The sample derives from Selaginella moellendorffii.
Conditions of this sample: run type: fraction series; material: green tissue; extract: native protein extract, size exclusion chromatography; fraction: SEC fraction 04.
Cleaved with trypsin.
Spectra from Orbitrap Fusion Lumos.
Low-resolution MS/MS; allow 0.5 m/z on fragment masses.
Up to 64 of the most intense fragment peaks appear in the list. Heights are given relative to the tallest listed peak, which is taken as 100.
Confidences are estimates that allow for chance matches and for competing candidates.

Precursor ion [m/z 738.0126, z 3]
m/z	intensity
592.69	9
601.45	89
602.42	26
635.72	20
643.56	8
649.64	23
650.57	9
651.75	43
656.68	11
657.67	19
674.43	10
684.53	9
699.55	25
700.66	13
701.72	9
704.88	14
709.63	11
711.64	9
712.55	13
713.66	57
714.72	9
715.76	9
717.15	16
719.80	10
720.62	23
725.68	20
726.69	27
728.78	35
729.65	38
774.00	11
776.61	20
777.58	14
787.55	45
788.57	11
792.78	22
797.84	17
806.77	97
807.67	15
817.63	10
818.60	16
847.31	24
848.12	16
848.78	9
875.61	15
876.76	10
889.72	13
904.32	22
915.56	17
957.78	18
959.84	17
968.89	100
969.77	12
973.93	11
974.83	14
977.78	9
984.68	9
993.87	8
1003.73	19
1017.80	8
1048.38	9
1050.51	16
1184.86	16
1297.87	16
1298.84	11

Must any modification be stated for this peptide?
None.

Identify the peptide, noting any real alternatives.
IYEDYYHSLLQGEPEEAR (very strong)

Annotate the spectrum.
y_5 601.45; y_5 M+1 602.42; b_10++ 649.64; b_5 684.53; b_11++ 713.66; y_7 787.55; y_7 M+1 788.57; b_13++ 806.77; y_15++ 904.32; y_8 915.56; y_16++ 968.89; b_10 1297.87; b_10 M+1 1298.84

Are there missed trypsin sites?
None.

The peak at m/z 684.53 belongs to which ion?
It is b_5 at m/z 684.53: the first 5 residues (IYEDY), charge 1+.